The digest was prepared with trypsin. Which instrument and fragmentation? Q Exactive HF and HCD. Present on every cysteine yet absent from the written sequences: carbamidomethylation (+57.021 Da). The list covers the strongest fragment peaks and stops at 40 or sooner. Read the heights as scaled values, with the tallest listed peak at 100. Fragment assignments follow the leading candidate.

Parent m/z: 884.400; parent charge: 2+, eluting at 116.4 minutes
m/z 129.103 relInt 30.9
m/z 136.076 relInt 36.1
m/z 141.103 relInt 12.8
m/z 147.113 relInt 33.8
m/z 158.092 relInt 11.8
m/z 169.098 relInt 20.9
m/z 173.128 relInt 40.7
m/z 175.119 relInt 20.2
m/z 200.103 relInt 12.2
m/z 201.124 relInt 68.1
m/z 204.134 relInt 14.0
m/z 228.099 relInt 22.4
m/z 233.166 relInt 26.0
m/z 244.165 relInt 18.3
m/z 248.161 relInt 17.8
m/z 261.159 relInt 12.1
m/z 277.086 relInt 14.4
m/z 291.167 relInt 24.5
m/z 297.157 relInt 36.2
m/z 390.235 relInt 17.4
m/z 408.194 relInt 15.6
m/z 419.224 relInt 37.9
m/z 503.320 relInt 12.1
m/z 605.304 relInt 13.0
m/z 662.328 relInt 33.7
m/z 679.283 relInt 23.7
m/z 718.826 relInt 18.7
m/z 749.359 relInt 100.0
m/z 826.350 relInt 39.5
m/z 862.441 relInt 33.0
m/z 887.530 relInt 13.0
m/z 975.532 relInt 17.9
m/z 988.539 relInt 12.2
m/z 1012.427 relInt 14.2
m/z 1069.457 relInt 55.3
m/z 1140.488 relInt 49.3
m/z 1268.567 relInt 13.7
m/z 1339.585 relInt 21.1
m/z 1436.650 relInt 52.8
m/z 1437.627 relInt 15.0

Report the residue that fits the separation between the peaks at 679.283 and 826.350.
Measured gap 147.067 versus residue mass 147.068: a match to phenylalanine (F).

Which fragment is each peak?
y1-NH3 (158.092); a2 (173.128); y1 (175.119); b2 (201.124); int(PAQ) (297.157); y6 (679.283); y13^2 (718.826); y7 (826.350); y8 (1012.427); y9 (1069.457); y10 (1140.488); y12 (1339.585); y13 (1436.650)

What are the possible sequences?
1. TVMPAQAGWFGCQ[+0.9840]SAR (90%)

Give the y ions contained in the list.
y1, y6, y7, y8, y9, y10, y12 and y13.

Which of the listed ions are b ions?
b2.

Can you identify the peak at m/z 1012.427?
m/z 1012.427 is y8: the last 8 residues (WFGCQSAR), charge 1+.

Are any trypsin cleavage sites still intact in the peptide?
The peptide contains none.